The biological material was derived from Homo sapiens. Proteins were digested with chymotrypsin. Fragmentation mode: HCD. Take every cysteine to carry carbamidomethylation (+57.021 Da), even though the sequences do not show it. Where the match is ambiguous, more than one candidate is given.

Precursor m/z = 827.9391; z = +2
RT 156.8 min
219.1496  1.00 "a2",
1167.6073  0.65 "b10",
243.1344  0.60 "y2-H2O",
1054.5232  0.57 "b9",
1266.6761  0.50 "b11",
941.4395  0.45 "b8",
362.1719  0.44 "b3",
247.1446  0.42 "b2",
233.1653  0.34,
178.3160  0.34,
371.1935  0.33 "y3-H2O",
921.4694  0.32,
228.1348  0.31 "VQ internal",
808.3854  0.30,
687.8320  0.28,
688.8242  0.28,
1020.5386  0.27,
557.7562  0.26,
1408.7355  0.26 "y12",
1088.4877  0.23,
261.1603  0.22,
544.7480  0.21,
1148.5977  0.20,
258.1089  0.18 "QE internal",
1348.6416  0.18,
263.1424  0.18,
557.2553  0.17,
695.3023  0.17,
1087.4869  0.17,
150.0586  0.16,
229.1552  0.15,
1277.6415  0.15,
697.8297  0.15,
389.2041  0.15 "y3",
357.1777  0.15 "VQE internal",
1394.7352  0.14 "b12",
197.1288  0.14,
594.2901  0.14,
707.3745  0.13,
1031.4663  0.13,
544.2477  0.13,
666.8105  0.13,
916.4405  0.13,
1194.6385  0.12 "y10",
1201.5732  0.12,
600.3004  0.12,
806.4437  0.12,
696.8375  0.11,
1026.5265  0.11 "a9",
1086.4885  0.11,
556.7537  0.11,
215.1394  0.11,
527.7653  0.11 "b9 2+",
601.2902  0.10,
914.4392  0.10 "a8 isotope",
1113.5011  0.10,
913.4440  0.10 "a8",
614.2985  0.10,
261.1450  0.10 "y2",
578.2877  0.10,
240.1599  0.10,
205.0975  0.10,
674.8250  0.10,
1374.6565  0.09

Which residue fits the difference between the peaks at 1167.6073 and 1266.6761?
Peak-to-peak difference 99.0688; matches valine (V), residue mass 99.0684.

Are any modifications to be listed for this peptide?
No modifications to list.

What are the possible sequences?
FVDVDDLHIIVQEL [high]

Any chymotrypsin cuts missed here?
2, namely after F1 and L7.

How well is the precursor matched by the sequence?
The calculated value is m/z 827.9380, and the resulting error is +1.4 ppm.

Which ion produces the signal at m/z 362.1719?
m/z 362.1719 is due to b3, that is, the first 3 residues (FVD), charge 1+.